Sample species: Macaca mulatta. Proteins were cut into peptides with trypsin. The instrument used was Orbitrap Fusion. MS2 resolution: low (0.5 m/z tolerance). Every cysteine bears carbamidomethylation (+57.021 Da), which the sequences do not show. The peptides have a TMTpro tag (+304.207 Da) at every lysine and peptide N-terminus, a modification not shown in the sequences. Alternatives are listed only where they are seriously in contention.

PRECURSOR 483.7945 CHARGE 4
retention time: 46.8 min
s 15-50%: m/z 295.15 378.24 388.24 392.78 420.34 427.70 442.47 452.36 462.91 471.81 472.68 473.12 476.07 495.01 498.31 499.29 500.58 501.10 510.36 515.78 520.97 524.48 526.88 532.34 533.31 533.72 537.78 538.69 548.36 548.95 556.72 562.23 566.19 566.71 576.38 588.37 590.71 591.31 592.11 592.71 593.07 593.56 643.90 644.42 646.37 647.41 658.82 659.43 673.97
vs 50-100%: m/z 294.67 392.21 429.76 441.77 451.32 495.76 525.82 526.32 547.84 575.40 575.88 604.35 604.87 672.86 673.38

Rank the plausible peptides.
  GHFHVIVIHHK (near certain, 99%)

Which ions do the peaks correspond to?
441.77 b5^2+
451.32 y1
452.36 y1 13C
498.31 b6^2+
499.29 b2
525.82 y6^2+
547.84 b7^2+
575.40 y7^2+
588.37 y2
604.35 b8^2+
643.90 y8^2+
646.37 b3
647.41 b3 13C
672.86 b9^2+